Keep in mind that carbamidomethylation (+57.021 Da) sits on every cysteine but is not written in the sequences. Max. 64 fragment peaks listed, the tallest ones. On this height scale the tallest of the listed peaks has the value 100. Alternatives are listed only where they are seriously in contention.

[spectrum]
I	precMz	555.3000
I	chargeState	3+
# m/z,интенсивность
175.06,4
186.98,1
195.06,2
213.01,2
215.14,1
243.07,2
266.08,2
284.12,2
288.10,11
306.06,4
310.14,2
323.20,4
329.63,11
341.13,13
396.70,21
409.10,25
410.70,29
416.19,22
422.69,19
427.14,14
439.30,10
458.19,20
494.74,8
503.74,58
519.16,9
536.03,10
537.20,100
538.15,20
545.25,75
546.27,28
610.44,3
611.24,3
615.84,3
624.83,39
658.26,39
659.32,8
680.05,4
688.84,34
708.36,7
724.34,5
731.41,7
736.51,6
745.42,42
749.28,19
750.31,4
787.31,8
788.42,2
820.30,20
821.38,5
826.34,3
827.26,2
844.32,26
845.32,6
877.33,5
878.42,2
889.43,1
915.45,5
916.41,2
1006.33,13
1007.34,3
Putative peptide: unassigned

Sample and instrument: The origin of the sample is Homo sapiens. Sample conditions: strain: 293T; material: cell lysate; extract: streptavidin affinity purification. The proteins had been digested by trypsin. Instrument for these spectra: LTQ Orbitrap Velos. Fragment tolerance: 0.5 m/z.